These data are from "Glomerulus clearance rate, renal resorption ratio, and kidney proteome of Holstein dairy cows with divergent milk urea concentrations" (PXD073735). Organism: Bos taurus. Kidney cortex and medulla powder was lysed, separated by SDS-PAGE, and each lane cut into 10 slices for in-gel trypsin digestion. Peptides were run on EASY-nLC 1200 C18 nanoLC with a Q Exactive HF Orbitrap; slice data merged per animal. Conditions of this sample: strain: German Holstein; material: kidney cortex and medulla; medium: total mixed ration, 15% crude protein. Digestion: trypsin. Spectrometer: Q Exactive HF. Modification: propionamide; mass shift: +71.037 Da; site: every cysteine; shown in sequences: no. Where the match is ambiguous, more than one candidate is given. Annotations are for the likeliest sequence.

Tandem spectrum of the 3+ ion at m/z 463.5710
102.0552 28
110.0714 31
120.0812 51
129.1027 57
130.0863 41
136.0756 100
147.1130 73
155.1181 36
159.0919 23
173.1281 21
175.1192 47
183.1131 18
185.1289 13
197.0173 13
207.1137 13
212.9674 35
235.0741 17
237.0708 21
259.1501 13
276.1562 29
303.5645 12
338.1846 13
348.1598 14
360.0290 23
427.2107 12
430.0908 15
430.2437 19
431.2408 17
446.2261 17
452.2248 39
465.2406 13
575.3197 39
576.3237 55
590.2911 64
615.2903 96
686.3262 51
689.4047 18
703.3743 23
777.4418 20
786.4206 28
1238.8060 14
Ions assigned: 175.1192: y1+ +R, 338.1846: y2+ +Y, 452.2248: y3+ +N, 615.2903: y4+ +Y, 686.3262: y5+ +A, 590.2911: b5+, 703.3743: b6+ +I, 120.0812: Imm-F, 136.0756: Imm-Y
Rank 1: KQFADIAYNYR
Match probability: 99%
Elemental formula: C64H93N17O18; Precursor mass error: +2.0 ppm; Matched intensity: 38%; Observed mass: 1387.691 Da; Residues the ladder does not order: K1-D5